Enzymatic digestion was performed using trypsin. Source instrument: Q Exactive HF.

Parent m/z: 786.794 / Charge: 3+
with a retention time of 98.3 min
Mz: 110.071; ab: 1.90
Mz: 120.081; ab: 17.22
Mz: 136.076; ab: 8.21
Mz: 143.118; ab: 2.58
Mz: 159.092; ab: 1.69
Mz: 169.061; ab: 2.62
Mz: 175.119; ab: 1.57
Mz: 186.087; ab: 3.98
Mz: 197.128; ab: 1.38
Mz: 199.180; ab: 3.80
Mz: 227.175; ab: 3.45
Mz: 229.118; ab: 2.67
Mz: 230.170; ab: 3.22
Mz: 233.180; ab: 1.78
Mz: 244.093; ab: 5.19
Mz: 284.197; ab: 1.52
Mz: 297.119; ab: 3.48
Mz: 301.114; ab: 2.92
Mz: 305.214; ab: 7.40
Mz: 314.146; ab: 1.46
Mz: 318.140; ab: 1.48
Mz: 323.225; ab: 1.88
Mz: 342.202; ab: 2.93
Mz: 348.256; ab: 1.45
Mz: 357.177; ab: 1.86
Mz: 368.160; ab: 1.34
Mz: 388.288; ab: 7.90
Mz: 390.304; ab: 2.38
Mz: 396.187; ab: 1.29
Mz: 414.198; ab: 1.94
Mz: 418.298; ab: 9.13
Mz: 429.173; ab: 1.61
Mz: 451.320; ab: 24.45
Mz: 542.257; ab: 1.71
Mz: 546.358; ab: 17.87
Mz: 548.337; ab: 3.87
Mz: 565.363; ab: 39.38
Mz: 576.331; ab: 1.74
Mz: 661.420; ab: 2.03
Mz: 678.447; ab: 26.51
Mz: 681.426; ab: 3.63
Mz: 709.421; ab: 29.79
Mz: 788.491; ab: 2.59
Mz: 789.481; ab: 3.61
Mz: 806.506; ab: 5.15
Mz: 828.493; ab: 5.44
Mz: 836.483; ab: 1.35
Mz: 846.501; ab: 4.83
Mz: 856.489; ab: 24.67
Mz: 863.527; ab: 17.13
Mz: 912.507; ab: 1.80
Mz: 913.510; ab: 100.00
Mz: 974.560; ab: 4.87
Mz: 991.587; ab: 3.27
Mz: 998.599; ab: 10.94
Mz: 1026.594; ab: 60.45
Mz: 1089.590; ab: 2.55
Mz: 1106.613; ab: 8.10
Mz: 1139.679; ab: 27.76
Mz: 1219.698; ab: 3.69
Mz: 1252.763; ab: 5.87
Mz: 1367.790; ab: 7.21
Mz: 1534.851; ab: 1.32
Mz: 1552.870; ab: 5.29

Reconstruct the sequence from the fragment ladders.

At charge 3+, a precursor m/z of 786.794 gives a neutral mass of 2357.360 Da.

y series, C-terminal end first, starting from the mass of water plus a proton (19.018):
y1 451.320: +432.302 = K(+304.21)
y2 565.363: +114.043 = N
y3 678.447: +113.084 = L/I
y4 806.506: +128.059 = Q
y5 863.527: +57.021 = G
y6 991.587: +128.060 = Q
y7 1106.613: +115.026 = D
y8 1219.698: +113.085 = L/I
Gap from the last y ion to MH+: 1138.67 = residues left unassigned

Here is the b series, read from the N-terminus and starting from a proton (1.007):
b1 418.298: +417.291 = L/I with the terminal +304.21
b2 546.358: +128.060 = Q
b3 709.421: +163.063 = Y
b4 856.489: +147.068 = F
b5 913.510: +57.021 = G
b6 1026.594: +113.084 = L/I
b7 1139.679: +113.085 = L/I
b8 1252.763: +113.084 = L/I
b9 1367.790: +115.027 = D
b11 1552.870: +185.080 = a gap that could be A + N, or G + Q

The matched peptide is (tmtpro)-LQYFGILLDQGQLNK(tmtpro), calculated mass 2357.360 Da. These steps cannot tell L from I.

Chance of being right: 99%
Identified fragments:
  913.510 b5
  1026.594 b6
  565.363 y2
  709.421 b3
  1139.679 b7
  678.447 y3
  856.489 b4
  451.320 y1
  546.358 b2
  120.081 immonium F
  863.527 y5
  998.599 a6
  418.298 b1
  136.076 immonium Y
  1106.613 y7
  305.214 intact tag
  1367.790 b9
  1252.763 b8
  828.493 a4
  1552.870 b11
  244.093 internal DQ
  806.506 y4
  974.560 y6-NH3
  846.501 y5-NH3
  186.087 internal QG
  548.337 y2-NH3
  199.180 internal IL-CO
  1219.698 y8
  681.426 a3
  789.481 y4-NH3
  227.175 internal IL
  991.587 y6
  342.202 internal LLD
  301.114 internal DQG
  229.118 internal LD
  788.491 y4-H2O
  1089.590 y7-NH3
  390.304 a1
  661.420 y3-NH3
  414.198 internal LDQG
  357.177 internal LDQ
  429.173 internal DQGQ
  284.197 internal GIL
  314.146 internal QGQ
  368.160 internal YFG
  1534.851 b11-H2O